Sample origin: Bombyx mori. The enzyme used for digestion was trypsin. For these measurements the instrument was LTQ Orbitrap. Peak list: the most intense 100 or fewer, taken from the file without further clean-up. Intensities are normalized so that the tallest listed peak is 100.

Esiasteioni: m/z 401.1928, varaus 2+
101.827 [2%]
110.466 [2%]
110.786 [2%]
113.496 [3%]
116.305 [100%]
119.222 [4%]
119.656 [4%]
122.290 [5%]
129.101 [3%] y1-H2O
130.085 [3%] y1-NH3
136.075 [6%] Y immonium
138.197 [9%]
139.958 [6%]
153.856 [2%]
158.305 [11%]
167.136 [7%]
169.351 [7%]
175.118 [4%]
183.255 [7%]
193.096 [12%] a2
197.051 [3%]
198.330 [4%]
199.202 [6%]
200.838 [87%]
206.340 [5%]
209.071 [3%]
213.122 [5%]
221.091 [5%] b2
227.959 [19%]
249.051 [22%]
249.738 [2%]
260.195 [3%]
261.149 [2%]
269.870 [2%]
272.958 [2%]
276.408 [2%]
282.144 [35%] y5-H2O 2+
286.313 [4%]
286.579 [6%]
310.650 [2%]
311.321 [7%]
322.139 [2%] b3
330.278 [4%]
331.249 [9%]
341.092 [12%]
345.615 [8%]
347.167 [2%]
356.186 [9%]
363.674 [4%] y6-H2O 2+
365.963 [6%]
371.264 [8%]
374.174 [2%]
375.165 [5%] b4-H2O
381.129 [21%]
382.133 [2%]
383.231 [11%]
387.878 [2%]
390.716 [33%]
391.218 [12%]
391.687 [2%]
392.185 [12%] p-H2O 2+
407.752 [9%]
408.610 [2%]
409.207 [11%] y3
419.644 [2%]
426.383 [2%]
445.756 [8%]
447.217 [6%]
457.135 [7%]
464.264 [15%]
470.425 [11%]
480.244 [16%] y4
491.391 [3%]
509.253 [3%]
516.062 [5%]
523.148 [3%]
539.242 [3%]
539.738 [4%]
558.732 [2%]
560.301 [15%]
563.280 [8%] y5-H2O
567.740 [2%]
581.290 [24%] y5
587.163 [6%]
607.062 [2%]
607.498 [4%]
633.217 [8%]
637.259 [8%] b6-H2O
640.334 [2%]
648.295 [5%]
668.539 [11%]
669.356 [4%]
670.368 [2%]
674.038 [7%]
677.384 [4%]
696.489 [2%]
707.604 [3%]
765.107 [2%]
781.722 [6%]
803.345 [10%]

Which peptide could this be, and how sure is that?
#1 GYTAFN(deam)K - 0.85

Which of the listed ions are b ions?
b2 and b3.

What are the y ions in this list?
y3, y4 and y5.